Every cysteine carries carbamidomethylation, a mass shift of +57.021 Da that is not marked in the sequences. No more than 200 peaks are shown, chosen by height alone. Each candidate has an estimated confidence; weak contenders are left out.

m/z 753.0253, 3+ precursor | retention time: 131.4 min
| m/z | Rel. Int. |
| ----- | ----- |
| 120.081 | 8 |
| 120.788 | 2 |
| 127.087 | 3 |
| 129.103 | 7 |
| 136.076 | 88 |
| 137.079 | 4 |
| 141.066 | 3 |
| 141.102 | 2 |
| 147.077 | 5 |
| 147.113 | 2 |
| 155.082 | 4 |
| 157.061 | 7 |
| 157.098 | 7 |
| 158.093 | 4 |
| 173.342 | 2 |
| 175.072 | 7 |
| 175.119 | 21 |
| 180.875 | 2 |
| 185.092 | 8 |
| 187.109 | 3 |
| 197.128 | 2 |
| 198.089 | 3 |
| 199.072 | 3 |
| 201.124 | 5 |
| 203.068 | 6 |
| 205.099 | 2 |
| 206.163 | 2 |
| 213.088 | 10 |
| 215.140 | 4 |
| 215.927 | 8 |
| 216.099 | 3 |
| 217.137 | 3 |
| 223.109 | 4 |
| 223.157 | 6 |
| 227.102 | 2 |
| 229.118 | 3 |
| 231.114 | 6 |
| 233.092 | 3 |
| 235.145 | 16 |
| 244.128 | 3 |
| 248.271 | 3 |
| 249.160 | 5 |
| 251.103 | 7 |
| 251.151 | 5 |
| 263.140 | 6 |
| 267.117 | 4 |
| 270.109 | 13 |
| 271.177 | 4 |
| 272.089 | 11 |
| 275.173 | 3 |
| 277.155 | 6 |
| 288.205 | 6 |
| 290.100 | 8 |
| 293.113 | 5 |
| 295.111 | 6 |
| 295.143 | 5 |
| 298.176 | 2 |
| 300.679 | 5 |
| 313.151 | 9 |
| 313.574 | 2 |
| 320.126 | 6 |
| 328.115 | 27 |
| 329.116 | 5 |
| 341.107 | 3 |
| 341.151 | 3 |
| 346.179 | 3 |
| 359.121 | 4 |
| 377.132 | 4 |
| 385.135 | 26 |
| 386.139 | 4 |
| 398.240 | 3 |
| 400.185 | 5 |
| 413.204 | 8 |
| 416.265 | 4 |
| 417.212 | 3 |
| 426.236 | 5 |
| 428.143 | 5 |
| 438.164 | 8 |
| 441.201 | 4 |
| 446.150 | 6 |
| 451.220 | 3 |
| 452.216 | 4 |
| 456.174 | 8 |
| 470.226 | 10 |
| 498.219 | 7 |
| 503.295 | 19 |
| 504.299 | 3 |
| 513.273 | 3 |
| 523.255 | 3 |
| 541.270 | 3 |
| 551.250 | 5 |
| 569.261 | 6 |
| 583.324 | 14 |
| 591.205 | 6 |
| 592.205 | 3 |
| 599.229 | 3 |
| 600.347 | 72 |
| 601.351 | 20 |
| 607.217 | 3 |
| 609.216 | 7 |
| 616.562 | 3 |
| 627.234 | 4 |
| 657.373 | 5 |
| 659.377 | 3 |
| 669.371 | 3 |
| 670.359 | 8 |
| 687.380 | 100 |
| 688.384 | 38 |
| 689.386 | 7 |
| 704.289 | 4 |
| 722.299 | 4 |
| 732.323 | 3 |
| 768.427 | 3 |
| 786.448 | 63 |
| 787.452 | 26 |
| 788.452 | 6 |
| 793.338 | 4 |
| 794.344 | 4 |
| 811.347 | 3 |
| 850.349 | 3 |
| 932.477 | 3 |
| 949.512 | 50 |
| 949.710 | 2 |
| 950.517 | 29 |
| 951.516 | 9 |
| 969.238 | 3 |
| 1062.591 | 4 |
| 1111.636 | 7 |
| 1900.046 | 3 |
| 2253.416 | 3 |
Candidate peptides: {"SSDSSYLAGPDDIYVSPSQIR": "99%"}
Theoretical neutral mass: 2256.0546 Da; Error: -0.2 ppm; Matched intensity: 79%; Bonds covered: 14 of 20; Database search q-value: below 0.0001; Species: Proteus mirabilis; Precursor neutral mass: 2256.054 Da; Stretches of unproven order: S5-Y6, L7-A8, G9-D12
What each peak is:
127.087 → internal GP-CO
136.076 → imm(Y)
137.079 → imm(Y) isotope
147.077 → a2
155.082 → internal GP
157.061 → b2-H2O
157.098 → internal SP-CO
158.093 → y1-NH3
175.072 → b2
175.119 → y1
185.092 → internal SP
187.109 → internal VS
198.089 → internal SQ-H2O
201.124 → internal DI-CO
203.068 → internal SD
213.088 → internal PD
216.099 → internal SQ
223.109 → internal SY-CO
229.118 → internal DI
233.092 → internal SY-H2O
235.145 → internal YV-CO
249.160 → internal YL-CO
251.103 → internal SY
263.140 → internal YV
270.109 → internal GPD
271.177 → y2-NH3
272.089 → b3-H2O
277.155 → internal YL
288.205 → y2
290.100 → b3
295.143 → internal PSQ-H2O
300.679 → y5 2+
313.151 → internal PSQ
328.115 → internal PDD
329.116 → internal PDD isotope
359.121 → b4-H2O
377.132 → b4
385.135 → internal GPDD
386.139 → internal GPDD isotope
400.185 → internal SPSQ
416.265 → y3
426.236 → internal PSQI
441.201 → internal PDDI
446.150 → b5-H2O
451.220 → internal SSYL
503.295 → y4
504.299 → y4 isotope
583.324 → y5-NH3
599.229 → a6
600.347 → y5
601.351 → y5 isotope
609.216 → b6-H2O
627.234 → b6
669.371 → y6-H2O
670.359 → y6-NH3
687.380 → y6
688.384 → y6 isotope
689.386 → y6 2nd isotope
722.299 → b7-H2O
768.427 → y7-H2O
786.448 → y7
787.452 → y7 isotope
788.452 → y7 2nd isotope
793.338 → b8-H2O
794.344 → b8-H2O isotope
811.347 → b8
850.349 → b9-H2O
932.477 → y8-NH3
949.512 → y8
950.517 → y8 isotope
951.516 → y8 2nd isotope
1062.591 → y9

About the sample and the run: The study's record names Candida albicans and Proteus mirabilis HI4320. The sample: strain: HI4320; medium: KBM cell culture medium; treatment: none (unconditioned medium); time: 5 h. Proteolysis: trypsin. Measured on Q Exactive HF.